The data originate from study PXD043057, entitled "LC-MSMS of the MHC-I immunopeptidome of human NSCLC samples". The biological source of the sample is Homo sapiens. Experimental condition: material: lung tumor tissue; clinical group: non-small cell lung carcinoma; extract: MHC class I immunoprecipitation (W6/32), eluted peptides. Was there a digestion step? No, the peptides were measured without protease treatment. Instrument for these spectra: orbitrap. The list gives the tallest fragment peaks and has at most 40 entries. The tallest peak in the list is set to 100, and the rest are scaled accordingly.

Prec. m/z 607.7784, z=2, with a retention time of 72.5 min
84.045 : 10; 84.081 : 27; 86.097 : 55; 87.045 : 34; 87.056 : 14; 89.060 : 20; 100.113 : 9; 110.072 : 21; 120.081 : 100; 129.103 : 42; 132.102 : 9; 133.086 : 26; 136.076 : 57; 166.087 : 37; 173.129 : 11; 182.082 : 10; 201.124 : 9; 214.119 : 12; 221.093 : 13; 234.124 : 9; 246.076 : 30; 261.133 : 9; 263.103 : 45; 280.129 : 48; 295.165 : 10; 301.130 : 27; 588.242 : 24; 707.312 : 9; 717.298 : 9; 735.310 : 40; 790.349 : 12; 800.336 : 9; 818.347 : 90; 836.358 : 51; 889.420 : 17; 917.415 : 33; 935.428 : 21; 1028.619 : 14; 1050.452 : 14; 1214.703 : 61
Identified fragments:
84.045,Imm-E-18
87.056,Imm-N
110.072,Imm-H
120.081,Imm-F
136.076,Imm-Y
166.087,y1
173.129,int(TV-28)
201.124,int(TV)
214.119,int(VN)
263.103,y2-17
280.129,y2
301.130,b2
588.242,b5
707.312,a6
717.298,b6-18
735.310,b6
818.347,b7-18
836.358,b7
917.415,b8-18
935.428,b8
Sequence: YHSEAFTVNF
Posterior probability: 99%
PTMs: none
Formula: C57H75N13O17
Precursor mass error: +1.5 ppm
Share of listed intensity explained: 61%
Bonds covered: 6 of 9
Protein match: Alpha-1-antitrypsin (SERPINA1, P01009)
Species: Homo sapiens